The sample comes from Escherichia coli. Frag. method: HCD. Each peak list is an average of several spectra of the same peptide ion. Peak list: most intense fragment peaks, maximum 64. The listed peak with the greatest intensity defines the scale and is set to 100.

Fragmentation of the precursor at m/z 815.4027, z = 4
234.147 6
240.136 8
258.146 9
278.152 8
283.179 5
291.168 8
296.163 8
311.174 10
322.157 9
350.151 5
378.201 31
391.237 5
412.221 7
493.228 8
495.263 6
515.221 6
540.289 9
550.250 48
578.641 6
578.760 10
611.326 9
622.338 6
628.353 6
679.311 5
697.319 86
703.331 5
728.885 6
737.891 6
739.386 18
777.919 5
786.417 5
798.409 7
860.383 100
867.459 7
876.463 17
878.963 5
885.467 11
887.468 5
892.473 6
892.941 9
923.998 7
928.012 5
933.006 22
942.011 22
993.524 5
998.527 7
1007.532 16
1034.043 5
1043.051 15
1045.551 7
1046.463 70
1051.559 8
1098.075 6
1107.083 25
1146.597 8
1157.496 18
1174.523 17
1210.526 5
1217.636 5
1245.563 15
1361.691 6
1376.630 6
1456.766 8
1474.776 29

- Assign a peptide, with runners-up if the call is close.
  VGTATTGDIATVHHLPPTLMAQWYFGDSGSK
Posterior probability: 99%
Next best: none close

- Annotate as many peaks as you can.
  {"y2": 234.147, "y3": 291.168, "y4": 378.201, "y5": 493.228, "y6": 550.250, "y7": 697.319, "y8": 860.383, "y9": 1046.463, "y10": 1174.523, "y11": 1245.563, "b3": 258.146, "b8": 703.331, "b14": 1361.691, "b15": 1474.776, "b15^2": 737.891, "b16^2": 786.417, "b18^2": 885.467, "b19^2": 942.011, "b20^2": 1007.532, "b21^2": 1043.051, "b22^2": 1107.083, "y7-H2O": 679.311, "y9-NH3^2": 515.221, "y10-NH3": 1157.496, "y10-H2O^2": 578.760, "b3-H2O": 240.136, "b4-H2O": 311.174, "b5-H2O": 412.221, "b9-H2O": 798.409, "b15-H2O": 1456.766, "b15-H2O^2": 728.885, "b18-H2O^2": 876.463, "b19-H2O^2": 933.006, "b20-H2O^2": 998.527, "b21-H2O^2": 1034.043, "b22-H2O^2": 1098.075, "int PPT-H2O": 278.152, "int PPT": 296.163, "int WY-CO": 322.157, "int WY": 350.151, "int PPTLM": 540.289, "int PPTLMA": 611.326}